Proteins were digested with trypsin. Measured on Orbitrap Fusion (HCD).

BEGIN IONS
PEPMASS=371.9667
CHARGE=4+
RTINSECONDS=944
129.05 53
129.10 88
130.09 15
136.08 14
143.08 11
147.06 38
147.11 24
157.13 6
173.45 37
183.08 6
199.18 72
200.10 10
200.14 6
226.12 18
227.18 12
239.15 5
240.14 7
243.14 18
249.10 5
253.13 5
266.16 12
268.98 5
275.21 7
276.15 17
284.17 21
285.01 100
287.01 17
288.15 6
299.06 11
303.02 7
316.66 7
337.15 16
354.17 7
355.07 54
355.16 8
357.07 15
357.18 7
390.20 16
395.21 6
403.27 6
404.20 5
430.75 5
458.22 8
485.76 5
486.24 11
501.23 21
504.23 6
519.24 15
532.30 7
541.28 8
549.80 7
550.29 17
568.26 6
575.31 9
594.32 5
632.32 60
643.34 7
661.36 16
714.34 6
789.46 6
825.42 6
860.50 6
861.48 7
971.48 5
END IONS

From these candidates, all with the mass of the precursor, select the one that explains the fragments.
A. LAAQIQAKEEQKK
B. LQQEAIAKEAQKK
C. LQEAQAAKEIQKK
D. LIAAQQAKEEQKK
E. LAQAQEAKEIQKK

D.

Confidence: very high
Matched peaks:
y1-H2O 129.10
a2 199.18
y1 147.11
y9-NH3 2+ 550.29
y5 661.36
y1-NH3 130.09
b2 227.18
y4 532.30
y2 275.21
y5-H2O 643.34
y9-H2O 2+ 549.80
y3 403.27
y7 860.50
y6 789.46
y10 2+ 594.32
y8-H2O 2+ 485.76
y7 2+ 430.75